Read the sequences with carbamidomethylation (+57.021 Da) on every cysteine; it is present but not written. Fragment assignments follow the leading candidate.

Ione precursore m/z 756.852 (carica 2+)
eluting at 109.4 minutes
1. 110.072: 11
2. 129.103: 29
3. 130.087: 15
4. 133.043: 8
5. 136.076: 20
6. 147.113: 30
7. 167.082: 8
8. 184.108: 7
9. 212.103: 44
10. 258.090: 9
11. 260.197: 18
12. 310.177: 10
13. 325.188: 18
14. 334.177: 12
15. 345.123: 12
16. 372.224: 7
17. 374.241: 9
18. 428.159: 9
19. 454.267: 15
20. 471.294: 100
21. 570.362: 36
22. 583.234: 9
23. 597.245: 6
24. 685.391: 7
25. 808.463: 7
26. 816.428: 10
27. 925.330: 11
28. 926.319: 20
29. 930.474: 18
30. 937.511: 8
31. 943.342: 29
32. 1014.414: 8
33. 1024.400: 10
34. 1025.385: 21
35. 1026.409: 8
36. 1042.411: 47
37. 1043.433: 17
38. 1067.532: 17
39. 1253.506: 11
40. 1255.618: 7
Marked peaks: 110.07 imm(H), 129.10 y1-H2O, 130.09 y1-NH3, 133.04 a1, 147.11 y1, 184.11 int(PN-CO), 212.10 int(PN), 258.09 b2, 260.20 y2, 325.19 int(PNI), 345.12 b3, 374.24 y3, 428.16 b4-H2O, 454.27 y4-NH3, 471.29 y4, 570.36 y5, 583.23 b5, 685.39 y6, 816.43 y7, 925.33 b8-H2O, 926.32 b8-NH3, 930.47 y8, 943.34 b8, 1014.41 a9, 1024.40 b9-H2O, 1025.39 b9-NH3, 1042.41 b9, 1067.53 y9, 1253.51 b11, 1255.62 y11
Proposed peptide: CPSTHNMDVPNIK [0.99]
Calculated monoisotopic mass: 1511.6861 Da; Share of listed intensity explained: 85%; Backbone bonds with an ion: 11 of 12; Neutral mass: 1511.689 Da

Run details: Source organism: Homo sapiens. Conditions of this sample: strain: HEK293T; material: cells; method: Q Exactive, data-dependent MS/MS. Ion dissociation was performed by HCD.